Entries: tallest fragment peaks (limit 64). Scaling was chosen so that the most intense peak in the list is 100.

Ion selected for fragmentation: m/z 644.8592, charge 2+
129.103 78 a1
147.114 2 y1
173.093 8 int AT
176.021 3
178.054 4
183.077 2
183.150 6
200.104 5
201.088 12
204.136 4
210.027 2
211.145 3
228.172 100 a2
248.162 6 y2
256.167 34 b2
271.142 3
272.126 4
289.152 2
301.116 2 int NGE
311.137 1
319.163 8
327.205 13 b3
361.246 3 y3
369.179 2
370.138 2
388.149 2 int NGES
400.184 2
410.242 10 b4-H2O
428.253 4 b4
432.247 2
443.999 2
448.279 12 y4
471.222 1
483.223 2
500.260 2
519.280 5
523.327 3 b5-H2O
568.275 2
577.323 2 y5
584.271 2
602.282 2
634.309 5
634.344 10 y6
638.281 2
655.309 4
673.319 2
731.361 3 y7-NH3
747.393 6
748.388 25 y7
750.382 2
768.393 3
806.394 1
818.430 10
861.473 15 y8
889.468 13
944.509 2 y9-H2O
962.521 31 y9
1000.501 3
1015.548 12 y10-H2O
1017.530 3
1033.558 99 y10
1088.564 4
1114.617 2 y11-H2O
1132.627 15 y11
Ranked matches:
  [Carbamidomethyl]-VVATINGESITK, probable, 85%
Formula: C55H97N15O20
Mass error: +0.3 ppm
Cleavages seen: 11 of 11
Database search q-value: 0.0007
Precursor neutral mass: 1287.704 Da

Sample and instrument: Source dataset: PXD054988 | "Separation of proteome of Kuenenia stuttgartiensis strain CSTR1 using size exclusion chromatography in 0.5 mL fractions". Sample from Candidatus Kuenenia stuttgartensis. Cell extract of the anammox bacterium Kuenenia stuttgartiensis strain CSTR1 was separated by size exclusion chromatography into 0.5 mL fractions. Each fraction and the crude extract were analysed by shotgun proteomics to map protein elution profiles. Conditions of this sample: run type: fraction series; strain: CSTR1; material: cell extract; extract: size exclusion fraction F18 (0.5 mL); fraction: F18. The digesting enzyme was trypsin. Mass spectrometer: Orbitrap Fusion. Fragmentation method: HCD.